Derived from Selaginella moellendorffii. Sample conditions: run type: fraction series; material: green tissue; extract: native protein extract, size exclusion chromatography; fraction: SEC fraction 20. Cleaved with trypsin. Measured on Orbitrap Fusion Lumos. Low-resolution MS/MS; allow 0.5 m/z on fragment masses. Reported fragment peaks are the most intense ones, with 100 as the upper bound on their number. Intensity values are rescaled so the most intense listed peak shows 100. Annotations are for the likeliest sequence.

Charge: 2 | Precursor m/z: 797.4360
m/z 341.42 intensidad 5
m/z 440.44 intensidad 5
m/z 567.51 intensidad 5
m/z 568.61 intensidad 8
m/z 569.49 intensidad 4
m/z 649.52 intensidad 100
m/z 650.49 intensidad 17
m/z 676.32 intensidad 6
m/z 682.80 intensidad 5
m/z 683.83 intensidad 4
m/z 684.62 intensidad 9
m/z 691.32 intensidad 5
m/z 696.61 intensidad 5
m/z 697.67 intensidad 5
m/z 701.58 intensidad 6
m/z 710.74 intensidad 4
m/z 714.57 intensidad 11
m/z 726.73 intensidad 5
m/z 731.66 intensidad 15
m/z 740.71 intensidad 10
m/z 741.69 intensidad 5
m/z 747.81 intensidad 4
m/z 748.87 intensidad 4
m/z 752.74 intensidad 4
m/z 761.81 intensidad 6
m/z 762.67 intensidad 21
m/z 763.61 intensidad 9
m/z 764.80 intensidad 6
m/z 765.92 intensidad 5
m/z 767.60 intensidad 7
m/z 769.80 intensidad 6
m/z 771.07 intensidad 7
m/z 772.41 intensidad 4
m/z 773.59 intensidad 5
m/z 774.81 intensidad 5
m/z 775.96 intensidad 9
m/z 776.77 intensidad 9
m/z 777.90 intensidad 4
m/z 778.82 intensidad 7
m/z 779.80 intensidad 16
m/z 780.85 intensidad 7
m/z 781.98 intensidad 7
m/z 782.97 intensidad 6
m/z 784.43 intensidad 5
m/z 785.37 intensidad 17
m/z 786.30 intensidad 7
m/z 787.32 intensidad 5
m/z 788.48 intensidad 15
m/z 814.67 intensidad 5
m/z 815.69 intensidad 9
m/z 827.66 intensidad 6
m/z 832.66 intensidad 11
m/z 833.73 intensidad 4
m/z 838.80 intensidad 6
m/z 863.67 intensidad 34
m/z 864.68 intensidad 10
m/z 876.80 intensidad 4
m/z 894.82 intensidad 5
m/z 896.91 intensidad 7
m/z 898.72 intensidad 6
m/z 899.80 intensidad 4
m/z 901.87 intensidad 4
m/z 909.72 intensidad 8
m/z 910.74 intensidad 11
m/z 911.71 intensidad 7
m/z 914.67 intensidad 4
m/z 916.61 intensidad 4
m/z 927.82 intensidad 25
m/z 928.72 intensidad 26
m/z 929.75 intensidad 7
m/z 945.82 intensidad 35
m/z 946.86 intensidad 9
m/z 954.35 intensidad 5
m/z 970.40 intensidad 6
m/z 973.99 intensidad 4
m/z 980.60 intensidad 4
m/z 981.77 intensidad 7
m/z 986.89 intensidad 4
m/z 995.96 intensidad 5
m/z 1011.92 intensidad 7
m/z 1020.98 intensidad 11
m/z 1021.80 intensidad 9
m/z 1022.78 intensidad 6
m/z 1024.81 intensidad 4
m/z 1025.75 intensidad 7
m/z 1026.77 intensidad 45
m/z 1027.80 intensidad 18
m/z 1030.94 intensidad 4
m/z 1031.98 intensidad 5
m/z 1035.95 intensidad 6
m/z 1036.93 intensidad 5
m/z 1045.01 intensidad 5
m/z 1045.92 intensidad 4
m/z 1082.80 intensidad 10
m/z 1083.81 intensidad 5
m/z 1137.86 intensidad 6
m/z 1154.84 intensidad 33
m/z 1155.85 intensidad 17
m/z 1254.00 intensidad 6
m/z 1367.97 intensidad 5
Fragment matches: 341.42 [b3], 440.44 [b4], 568.61 [b5], 649.52 [y5], 650.49 [y5 isotope], 684.62 [y11 2+], 714.57 [b6-NH3], 731.66 [b6], 762.67 [y6], 763.61 [y6 isotope], 788.48 [precursor-H2O 2+], 814.67 [b7-H2O], 815.69 [b7-NH3], 832.66 [b7], 833.73 [b7 isotope], 863.67 [y7], 864.68 [y7 isotope], 927.82 [b8-H2O], 928.72 [b8-NH3], 929.75 [b8-NH3 isotope], 945.82 [b8], 946.86 [b8 isotope], 1024.81 [b9-H2O], 1025.75 [b9-NH3], 1026.77 [y8], 1027.80 [y8 isotope], 1137.86 [y9-NH3], 1154.84 [y9], 1155.85 [y9 isotope], 1367.97 [y11]
Candidate sequences:
1) ILNVQYTIPDYVR | 0.99
Formula: C74H116N18O21 | Calculated monoisotopic mass: 1592.8562 Da | Precursor error: +0.8 ppm | Intensity explained: 55% | Bonds covered: 7 of 12 | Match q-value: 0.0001 | Neutral mass: 1592.857 Da